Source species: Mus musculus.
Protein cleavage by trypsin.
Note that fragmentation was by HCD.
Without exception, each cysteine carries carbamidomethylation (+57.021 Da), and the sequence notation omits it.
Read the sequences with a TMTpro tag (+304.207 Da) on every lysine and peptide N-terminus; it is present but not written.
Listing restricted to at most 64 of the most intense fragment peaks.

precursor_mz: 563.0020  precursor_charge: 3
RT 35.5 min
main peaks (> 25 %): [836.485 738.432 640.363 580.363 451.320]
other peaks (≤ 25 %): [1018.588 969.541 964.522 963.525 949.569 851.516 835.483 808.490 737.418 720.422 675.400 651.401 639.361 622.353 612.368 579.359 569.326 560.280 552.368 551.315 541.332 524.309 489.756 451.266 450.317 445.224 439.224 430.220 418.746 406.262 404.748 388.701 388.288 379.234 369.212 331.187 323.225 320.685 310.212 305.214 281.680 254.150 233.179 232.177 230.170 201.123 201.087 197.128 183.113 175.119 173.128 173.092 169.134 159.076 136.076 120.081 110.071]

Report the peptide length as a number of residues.
It contains 10 residues.

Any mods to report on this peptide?
No, none to report.

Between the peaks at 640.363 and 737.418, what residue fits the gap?
The distance between the peaks is 97.055, which fits the residue mass of proline (P), 97.053.

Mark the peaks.
y1 451.320, y2 580.363, y3 651.401, y4 738.432, y5 851.516, b1 406.262, b2 569.326, b3 640.363, b4 737.418, b5 836.485, b6 949.569, y2-H2O^2 281.680, y4-H2O 720.422, b2-H2O 551.315, b3-H2O 622.353, b7-H2O 1018.588, a2 541.332, a3 612.368, a5 808.490, int. SA 159.076, int. PV-CO 169.134, int. AE-CO 173.092, int. IS-CO 173.128, int. IS-H2O 183.113, int. PV 197.128, int. AE 201.087, int. IS 201.123, int. PVI 310.212, imm. Y 136.076, tag ion 305.214

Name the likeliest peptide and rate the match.
TYAPVISAEK
Estimated confidence: very strong
Not ruled out: none close

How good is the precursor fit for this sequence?
We calculate m/z 563.0022, so the error is -0.4 ppm.

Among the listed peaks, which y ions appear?
y1, y2, y3, y4 and y5.

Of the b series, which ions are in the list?
b1, b2, b3, b4, b5 and b6.